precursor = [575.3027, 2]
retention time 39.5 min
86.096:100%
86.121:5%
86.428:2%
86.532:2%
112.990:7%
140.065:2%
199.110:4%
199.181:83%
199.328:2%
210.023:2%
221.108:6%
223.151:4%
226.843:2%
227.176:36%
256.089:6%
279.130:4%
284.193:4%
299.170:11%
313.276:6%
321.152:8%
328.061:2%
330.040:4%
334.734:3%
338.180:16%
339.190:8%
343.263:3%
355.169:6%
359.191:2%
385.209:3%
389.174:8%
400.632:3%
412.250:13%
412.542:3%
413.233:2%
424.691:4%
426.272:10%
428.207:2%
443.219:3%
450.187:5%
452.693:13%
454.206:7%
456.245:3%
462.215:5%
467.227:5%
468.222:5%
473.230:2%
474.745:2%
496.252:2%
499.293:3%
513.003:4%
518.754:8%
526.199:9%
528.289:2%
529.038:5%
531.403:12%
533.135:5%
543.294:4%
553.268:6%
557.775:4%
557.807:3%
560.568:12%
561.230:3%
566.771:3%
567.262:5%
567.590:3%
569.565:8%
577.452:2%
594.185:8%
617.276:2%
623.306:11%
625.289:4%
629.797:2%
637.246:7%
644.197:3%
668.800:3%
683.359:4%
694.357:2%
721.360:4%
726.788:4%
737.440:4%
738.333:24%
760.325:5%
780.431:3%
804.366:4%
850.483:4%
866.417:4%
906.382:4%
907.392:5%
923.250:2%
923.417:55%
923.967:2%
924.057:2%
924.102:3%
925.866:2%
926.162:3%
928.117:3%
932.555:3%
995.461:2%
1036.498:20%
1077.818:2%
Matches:
1) ILGQDGVEYR | very likely
Mods: none
Theoretical neutral mass: 1148.5826 Da
Error: +7.2 ppm
Share of listed intensity explained: 57%
Backbone bonds with an ion: 7 of 9
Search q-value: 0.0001
Organism: Haloferax mediterranei
What each peak is:
  86.096 imm(L/I)
  199.181 a(2)
  923.417 y(8)
  227.176 b(2)
  738.333 y(6)
  1036.498 y(9)
  338.180 y(2)
  412.250 b(4)
  623.306 y(5)
  299.170 internal LGQ
  321.152 y(2)-NH3
  518.754 y(9)²⁺
  467.227 y(3)
  450.187 y(3)-NH3
  462.215 y(8)²⁺
  284.193 b(3)
  866.417 y(7)
  424.691 y(7)-H2O²⁺
  683.359 b(7)
  906.382 y(8)-NH3
  566.771 precursor-NH3²⁺

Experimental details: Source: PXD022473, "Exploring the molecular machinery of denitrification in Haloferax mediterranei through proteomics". The sample originates from Haloferax mediterranei ATCC 33500. Sample conditions: strain: R-4 (ATCC 33500); material: membrane fraction (detergent micelles); genotype: wild type; treatment: anaerobic with 50 mM nitrate (denitrifying); time: 6 days anaerobic incubation; medium: 20% salt water with 0.5% yeast extract; extract: Triton X-100 solubilised membrane proteins; method: reversed-phase peptide LC, positive ESI QTOF, Auto MS/MS. The peptides result from digestion with trypsin. Fragmentation was carried out by CID.